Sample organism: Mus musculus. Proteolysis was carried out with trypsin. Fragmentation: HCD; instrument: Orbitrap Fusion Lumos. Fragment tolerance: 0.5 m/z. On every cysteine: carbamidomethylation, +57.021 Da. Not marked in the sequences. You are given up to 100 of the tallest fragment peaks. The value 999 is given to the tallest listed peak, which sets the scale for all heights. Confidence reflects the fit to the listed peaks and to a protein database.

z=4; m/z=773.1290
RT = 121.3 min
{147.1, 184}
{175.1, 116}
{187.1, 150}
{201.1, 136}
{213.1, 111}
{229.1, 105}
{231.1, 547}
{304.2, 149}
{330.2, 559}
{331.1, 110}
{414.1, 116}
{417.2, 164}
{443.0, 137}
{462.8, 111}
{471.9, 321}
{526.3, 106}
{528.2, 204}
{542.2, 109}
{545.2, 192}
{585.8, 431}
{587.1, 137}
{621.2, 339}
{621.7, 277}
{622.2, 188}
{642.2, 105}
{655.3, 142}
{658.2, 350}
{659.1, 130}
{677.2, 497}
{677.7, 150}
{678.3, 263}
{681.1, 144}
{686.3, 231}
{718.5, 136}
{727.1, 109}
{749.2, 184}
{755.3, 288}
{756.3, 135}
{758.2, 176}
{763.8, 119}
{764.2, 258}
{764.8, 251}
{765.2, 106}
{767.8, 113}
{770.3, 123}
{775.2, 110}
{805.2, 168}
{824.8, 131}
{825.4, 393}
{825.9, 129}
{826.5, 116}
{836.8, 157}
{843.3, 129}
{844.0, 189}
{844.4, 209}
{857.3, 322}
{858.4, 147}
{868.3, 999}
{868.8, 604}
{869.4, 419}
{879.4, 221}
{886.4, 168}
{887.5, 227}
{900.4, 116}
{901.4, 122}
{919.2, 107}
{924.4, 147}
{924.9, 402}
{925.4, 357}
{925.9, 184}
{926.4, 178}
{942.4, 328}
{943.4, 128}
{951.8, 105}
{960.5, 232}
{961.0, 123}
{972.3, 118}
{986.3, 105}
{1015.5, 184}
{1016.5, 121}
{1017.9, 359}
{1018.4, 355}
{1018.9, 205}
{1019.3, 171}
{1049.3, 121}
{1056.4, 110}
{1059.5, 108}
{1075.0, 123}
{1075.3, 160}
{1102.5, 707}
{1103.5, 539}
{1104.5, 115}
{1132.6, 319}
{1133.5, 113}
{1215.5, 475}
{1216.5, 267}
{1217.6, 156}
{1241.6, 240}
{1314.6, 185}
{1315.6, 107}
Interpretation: KHEFLTSVLDALSTDM[+15.9949]VHAVSDPSSSSGR
Confidence: firm
Error: +3.2 ppm | Backbone bonds with an ion: 13 of 28 | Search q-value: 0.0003 | Protein match: SPARC-related modular calcium-binding protein 2 (Smoc2, Q8CD91) | Protein positions: 309-337 | Protein's organism: Mus musculus | Observed mass: 3088.487 Da
Ion assignments:
175.1 → y1
471.9 → b8++
542.2 → b4
585.8 → b10++
621.2 → b11++
655.3 → b5
677.2 → y7
824.8 → y16++
843.3 → b7
868.3 → y17++
879.4 → y9
924.9 → y18++
942.4 → b8 or y27+++
960.5 → y19++ or y10-H2O
1017.9 → y20++
1049.3 → y11
1241.6 → b11